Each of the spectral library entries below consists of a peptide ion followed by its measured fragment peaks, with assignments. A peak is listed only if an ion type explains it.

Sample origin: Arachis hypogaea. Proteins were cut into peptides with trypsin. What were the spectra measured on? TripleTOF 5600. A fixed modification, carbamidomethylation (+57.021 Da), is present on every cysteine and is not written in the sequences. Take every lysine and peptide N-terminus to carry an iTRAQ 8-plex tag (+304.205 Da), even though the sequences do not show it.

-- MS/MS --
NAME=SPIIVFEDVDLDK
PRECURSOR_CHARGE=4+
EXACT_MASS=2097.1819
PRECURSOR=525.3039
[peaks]
m/z:344.1418 | abundance:8 | ion:internal EDV
m/z:364.2412 | abundance:10 | ion:a1
m/z:392.1411 | abundance:26 | ion:internal FED
m/z:392.2409 | abundance:100 | ion:b1
m/z:451.3105 | abundance:65 | ion:y1
m/z:489.2905 | abundance:10 | ion:b2
m/z:566.3408 | abundance:53 | ion:y2
m/z:574.3729 | abundance:15 | ion:a3
m/z:602.3850 | abundance:85 | ion:b3
m/z:679.4176 | abundance:12 | ion:y3
m/z:715.4554 | abundance:51 | ion:b4
m/z:814.5289 | abundance:18 | ion:b5
Estimated confidence: 99%